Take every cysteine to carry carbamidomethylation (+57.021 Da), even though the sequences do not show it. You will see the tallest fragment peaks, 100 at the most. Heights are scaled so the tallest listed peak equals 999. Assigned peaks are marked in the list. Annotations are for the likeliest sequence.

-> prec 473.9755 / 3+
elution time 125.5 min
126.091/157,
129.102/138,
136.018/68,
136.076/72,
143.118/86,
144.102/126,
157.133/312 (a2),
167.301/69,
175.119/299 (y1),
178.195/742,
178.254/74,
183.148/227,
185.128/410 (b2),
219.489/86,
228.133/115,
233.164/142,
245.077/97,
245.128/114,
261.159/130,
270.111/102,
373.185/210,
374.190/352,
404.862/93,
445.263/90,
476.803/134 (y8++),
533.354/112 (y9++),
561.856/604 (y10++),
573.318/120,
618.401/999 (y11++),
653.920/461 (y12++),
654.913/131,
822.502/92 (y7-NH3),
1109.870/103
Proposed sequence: LALGLLQLLPGRR
P(correct): 99%
Competing matches: none found
Modifications: none | Calculated monoisotopic mass: 1418.9086 Da | Share of listed intensity explained: 48% | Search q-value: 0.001 | Protein match: G-protein coupled receptor 143 (GPR143, P51810) | Measured neutral mass: 1418.905 Da

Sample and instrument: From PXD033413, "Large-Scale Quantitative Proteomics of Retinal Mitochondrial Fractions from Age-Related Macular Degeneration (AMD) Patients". The sample material stems from Homo sapiens. Sample conditions: material: retinal pigment epithelium, organelle-enriched fraction; clinical group: early AMD (Minnesota Grading System stage 2). Digestion: trypsin. Which instrument? Orbitrap Fusion Lumos.